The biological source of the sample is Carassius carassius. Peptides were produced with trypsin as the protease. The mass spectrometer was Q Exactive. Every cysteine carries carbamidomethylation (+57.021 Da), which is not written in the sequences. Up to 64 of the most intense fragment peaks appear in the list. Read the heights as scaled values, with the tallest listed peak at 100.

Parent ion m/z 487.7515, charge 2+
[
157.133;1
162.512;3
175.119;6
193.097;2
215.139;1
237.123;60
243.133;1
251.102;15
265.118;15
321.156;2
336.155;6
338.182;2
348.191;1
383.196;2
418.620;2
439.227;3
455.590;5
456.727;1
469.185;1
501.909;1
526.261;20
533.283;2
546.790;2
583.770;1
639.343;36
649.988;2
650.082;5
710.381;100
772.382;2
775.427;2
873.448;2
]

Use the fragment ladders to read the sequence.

Taking the precursor at m/z 487.7515 with its charge of 2+, we get a neutral mass of 973.488 Da.

y ladder from the C-terminus, baseline water + proton = 19.018:
y1 175.119: +156.101 = R
y2 338.182: +163.063 = Y
y3 439.227: +101.045 = T
y4 526.261: +87.034 = S
y5 639.343: +113.082 = L/I
y6 710.381: +71.038 = A
y7 873.448: +163.067 = Y
The gap from the last y ion to the whole peptide (MH+) is 101.05, which corresponds to T

b series, reading in from the N-terminus, initial value a proton (1.007):
b2 265.118: +264.111 = a gap that could be T + Y
b3 336.155: +71.037 = A

Spectrum assigned to TYALSTYR (calc. 973.487 Da). The steps do not tell L from I, so the letters chosen there are not shown by the ladders.

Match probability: 99%
Annotated peaks: {"175.12": "y1", "237.12": "a2", "265.12": "b2", "321.16": "y2-NH3", "336.16": "b3", "338.18": "y2", "348.19": "int YAL", "439.23": "y3", "526.26": "y4", "639.34": "y5", "710.38": "y6", "873.45": "y7"}